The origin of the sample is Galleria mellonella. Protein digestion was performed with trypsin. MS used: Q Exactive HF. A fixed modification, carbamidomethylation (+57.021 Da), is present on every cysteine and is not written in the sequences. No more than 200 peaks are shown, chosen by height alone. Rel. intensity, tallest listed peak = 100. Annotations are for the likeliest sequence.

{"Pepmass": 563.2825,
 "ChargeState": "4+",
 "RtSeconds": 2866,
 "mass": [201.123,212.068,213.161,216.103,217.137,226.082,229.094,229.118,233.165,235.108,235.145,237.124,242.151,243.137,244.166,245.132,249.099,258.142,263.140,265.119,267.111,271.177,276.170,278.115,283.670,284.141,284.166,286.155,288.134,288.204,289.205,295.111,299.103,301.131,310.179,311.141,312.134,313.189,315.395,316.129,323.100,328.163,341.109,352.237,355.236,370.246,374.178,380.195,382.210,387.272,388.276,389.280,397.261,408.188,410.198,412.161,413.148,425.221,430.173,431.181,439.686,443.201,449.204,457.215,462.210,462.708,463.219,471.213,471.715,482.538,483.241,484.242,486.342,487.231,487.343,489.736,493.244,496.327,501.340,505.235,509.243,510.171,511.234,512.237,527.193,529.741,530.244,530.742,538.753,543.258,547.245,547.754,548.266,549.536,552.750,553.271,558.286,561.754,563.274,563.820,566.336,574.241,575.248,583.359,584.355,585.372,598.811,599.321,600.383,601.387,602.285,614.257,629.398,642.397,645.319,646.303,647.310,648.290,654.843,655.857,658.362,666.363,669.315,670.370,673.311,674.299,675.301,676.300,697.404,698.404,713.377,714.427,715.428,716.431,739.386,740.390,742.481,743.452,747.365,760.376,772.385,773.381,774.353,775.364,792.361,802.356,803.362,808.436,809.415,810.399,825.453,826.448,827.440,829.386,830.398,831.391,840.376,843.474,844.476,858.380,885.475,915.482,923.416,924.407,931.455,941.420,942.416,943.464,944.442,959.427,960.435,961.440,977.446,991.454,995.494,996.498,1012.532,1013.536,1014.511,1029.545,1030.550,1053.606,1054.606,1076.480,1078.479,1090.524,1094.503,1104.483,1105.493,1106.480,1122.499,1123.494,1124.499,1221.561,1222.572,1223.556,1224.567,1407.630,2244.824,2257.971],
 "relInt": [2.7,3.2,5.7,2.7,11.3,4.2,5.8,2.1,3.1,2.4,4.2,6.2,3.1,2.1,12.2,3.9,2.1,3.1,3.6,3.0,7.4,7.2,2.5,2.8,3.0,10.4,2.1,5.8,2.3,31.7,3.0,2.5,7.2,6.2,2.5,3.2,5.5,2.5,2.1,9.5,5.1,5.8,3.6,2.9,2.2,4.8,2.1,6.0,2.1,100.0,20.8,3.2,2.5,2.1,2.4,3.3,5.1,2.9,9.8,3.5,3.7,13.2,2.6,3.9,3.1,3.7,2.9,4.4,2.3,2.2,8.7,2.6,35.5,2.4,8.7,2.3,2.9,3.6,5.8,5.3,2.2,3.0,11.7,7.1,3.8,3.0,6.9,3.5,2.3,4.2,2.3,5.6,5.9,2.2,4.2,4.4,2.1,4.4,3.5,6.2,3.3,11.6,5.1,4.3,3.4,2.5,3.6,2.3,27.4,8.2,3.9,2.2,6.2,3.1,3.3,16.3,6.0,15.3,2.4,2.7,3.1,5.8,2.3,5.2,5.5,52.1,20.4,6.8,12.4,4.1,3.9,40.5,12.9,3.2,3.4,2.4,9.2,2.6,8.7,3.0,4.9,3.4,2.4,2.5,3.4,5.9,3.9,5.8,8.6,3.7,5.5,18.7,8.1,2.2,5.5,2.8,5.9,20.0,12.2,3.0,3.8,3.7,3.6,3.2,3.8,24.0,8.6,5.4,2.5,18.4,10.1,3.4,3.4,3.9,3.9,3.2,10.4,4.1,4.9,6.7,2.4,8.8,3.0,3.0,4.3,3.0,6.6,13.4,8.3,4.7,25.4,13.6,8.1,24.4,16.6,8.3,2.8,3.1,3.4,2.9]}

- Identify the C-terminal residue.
  Arginine, i.e. R.

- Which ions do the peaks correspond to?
  y2 288.204
y3 387.272
y4 486.342
y5 600.383
y6 714.427
y7 843.474
y8 1029.545
b2 245.132
b3 374.178
b4 511.234
b5 674.299
b7 858.380
b8 959.427
b9 1122.499
b10 1221.561
b11 1407.630
y2-NH3 271.177
y3-NH3 370.246
y5-NH3 583.359
y6-NH3 697.404
y7-H2O 825.453
y7-NH3 826.448
y8-NH3 1012.532
b7-H2O 840.376
b8-H2O 941.420
b8-H2O++ 471.213
b9-H2O 1104.483
b9-H2O++ 552.750
b10-H2O++ 602.285
b15-H2O++ 923.416
a2 217.137
a4 483.241
a5 646.303
a9 1094.503
internal VI 213.161
internal NN 229.094
internal YV-CO 235.145
internal TY-CO 237.124
internal LE 243.137
internal EH-H2O 249.099
internal YV 263.140
internal TY 265.119
internal EH 267.111
internal VW 286.155
internal WE-CO 288.134
internal HY 301.131
internal NVV 313.189
internal WE 316.129
internal NNV 328.163
internal LEH 380.195
internal EHY-H2O 412.161
internal EHY 430.173
internal YPST 449.204
internal LEHY 543.258
y2 isotope 289.205
y3 isotope 388.276
y3 2nd isotope 389.280
internal EHY isotope 431.181
b8-H2O++ isotope 471.715
a4 isotope 484.242
y4 isotope 487.343
b4 isotope 512.237
y5 isotope 601.387
a5 isotope 647.310
b5 isotope 675.301
b5 2nd isotope 676.300
y6-NH3 isotope 698.404
y6 isotope 715.428
y6 2nd isotope 716.431
y7 isotope 844.476
b8-H2O isotope 942.416
b8 isotope 960.435
b8 2nd isotope 961.440
y8-NH3 isotope 1013.536
y8 isotope 1030.550
b9-H2O isotope 1105.493
b9 isotope 1123.494
b9 2nd isotope 1124.499
b10 isotope 1222.572

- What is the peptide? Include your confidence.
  {"MLEHYPSTYVWENNVVIR": 0.99}

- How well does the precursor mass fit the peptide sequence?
  The calculated m/z equals 563.2808; accordingly, the error equals +3.1 ppm.

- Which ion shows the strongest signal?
  m/z 387.272 is due to y3, that is, the last 3 residues (VIR), charge 1+.

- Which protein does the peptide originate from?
  Acidic juvenile hormone-suppressible protein 1 (LOC113516266, A0ABM3N002), residues 188 to 205.

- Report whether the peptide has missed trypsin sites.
  Count: 0.